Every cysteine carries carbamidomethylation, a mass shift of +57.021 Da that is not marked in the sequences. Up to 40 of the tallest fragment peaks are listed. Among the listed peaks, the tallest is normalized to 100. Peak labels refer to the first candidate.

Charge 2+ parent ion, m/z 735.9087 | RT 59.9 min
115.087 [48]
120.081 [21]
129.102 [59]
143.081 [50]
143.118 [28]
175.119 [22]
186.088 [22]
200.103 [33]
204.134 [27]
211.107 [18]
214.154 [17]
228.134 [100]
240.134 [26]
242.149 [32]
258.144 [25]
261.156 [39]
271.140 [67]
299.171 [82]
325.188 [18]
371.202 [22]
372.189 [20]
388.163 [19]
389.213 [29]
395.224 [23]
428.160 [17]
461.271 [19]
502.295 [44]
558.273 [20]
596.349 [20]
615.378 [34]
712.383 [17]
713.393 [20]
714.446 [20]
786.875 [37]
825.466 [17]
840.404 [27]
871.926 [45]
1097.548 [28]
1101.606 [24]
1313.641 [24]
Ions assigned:
261.156,y2
389.213,y3
502.295,y4
615.378,y5
714.446,y6
1101.606,y10
228.134,b2
299.171,b3
558.273,b6
129.102,y1-H2O
371.202,y3-H2O
372.189,y3-NH3
211.107,b2-NH3
200.103,internal-AAG
388.163,internal-AGMQ
Peptide matches:
1. LNAAGMQAVLLQNK, 99%
Share of listed intensity explained: 45% | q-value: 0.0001

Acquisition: enzyme=trypsin. How were the spectra acquired? On Q Exactive, using HCD.